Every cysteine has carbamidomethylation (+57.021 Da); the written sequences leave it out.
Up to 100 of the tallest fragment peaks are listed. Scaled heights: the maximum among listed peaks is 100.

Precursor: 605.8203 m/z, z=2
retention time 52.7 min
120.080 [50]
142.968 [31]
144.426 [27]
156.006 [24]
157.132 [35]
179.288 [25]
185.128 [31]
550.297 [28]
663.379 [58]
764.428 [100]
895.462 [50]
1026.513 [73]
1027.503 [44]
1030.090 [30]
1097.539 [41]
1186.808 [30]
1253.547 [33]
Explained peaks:
y4 550.30
y5 +L 663.38
y6 +T 764.43
y7 +M 895.46
y8 +M 1026.51
y9 +A 1097.54
b2 +LA 185.13
a2 157.13
F immonium 120.08
Hits:
1) LAMMTLDIFR 99%
PTMs: none; Matched intensity: 66%; Residues the ladder does not order: D7-R10

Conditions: Digestion enzyme: trypsin. Instrument = Orbitrap Exploris 480; fragmentation = HCD.